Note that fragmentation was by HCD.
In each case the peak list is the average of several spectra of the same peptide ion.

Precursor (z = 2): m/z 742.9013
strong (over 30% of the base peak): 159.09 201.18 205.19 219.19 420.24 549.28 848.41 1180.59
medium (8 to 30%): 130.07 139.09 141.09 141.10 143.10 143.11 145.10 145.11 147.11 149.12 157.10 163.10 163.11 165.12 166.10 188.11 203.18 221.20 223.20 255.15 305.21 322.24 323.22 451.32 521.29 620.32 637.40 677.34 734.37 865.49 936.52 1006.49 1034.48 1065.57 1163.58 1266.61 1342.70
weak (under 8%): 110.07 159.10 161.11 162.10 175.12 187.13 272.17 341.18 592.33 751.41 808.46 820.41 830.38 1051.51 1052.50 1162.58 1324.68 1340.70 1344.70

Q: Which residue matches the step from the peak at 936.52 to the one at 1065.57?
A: The distance between the peaks is 129.05, which fits the residue mass of glutamate (E), 129.04.

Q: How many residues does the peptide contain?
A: It has 8 residues.

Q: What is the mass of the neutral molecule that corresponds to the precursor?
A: With 1.00728 as the proton mass, (m/z − 1.00728) × 2 = 1483.788 Da.

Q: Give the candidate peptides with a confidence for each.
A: [iTRAQ8plex]-DEAGGNWK[iTRAQ8plex]
Certainty: near certain, 99%

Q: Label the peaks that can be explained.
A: 451.32 = y1+; 637.40 = y2+; 808.46 = y4+; 865.49 = y5+; 936.52 = y6+; 1065.57 = y7+; 420.24 = b1+; 549.28 = b2+; 620.32 = b3+; 677.34 = b4+; 734.37 = b5+; 848.41 = b6+; 1034.48 = b7+; 521.29 = a2+; 592.33 = a3+; 820.41 = a6+; 1006.49 = a7+; 159.09 = imm(W); 305.21 = tag ion

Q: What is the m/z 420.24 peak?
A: m/z 420.24 is assigned as b1+, that is, the first residue (D), charge 1+.

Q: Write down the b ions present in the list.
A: b1, b2, b3, b4, b5, b6 and b7.